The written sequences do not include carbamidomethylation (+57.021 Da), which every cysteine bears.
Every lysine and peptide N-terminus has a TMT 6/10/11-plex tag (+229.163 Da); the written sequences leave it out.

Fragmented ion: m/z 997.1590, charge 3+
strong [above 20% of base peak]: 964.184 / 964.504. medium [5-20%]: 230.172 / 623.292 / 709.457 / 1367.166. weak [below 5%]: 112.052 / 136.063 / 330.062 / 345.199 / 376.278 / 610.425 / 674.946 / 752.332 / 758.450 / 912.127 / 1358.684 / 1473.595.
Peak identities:
mz,ion
376.278,y1
610.425,y4 2+
674.946,y5 2+
758.450,y6 2+
345.199,b1
623.292,b3
752.332,b4
1473.595,b10
709.457,y6-H3PO4 2+
230.172,whole tag
Best match: DYDEEEQGYDS(ph)EKEKK at M+1 (good, 90%)
Share of listed intensity explained: 20%
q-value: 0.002
Protein match: Serine/arginine-rich splicing factor 11 (SRSF11, Q05519)
Precursor neutral mass: 2988.455 Da (M+1 peak)

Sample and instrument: The sample comes from Homo sapiens. Experimental condition: strain: NCI-H1155; material: cells; health: lung cancer cell line; dose: 1 µM; time: 3 h; extract: IMAC phosphopeptide enrichment; tmt channels: DMSO vehicle, foretinib, cabozantinib (duplicates each). The digest was prepared with trypsin. The spectra were recorded on Q Exactive.